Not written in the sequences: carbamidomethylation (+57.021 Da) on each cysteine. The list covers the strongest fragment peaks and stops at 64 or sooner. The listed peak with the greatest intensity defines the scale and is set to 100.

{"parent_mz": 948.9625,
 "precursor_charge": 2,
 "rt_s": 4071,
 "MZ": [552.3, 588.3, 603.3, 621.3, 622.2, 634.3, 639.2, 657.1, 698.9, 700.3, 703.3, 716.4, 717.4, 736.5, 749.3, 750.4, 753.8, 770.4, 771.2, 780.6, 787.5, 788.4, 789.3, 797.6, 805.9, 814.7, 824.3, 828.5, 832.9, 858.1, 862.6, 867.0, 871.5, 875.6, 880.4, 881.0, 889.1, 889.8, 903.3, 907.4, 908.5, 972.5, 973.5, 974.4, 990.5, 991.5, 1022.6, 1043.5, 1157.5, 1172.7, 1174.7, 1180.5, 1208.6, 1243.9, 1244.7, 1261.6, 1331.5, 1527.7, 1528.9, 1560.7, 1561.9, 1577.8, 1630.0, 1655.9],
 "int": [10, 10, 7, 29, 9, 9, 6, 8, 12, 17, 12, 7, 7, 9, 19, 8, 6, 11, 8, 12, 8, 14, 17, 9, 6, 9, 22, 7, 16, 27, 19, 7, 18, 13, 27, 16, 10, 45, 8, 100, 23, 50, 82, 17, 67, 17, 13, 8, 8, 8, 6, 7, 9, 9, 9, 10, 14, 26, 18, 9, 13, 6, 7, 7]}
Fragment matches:
  700.3 b6-NH3
  717.4 b6
  753.8 b15++
  787.5 b7-NH3
  828.5 y17++
  875.6 b8
  889.8 b18++
  907.4 y10
  908.5 y10 13C
  972.5 b9-H2O
  973.5 b9-NH3
  974.4 b9-NH3 13C
  990.5 b9
  991.5 b9 13C
  1022.6 y11
  1157.5 b11-NH3
  1174.7 b11
  1180.5 y13
  1244.7 b12-NH3
  1261.6 b12
  1331.5 b13-NH3
  1527.7 y16
  1560.7 b16-NH3
  1577.8 b16
  1655.9 y17
Rank 1: QIKPSYSADPSSSTGASLT [confident, 99%]
Modifications: none; Mass error: -0.4 ppm; Backbone bonds with an ion: 10 of 18; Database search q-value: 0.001; Taxon: Schizosaccharomyces pombe; Neutral mass: 1895.910 Da; Peptide ends: one end was not made by the enzyme

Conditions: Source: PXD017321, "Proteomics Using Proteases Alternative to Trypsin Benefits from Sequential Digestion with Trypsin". Sample: Schizosaccharomyces pombe OY26. Sample conditions: strain: oy26; material: whole cell lysate; extract: in-gel digest with GluC. enzyme=Glu-C. Instrument and fragmentation method: LTQ Orbitrap Elite, CID. Expect fragment mass errors of up to 0.5 m/z.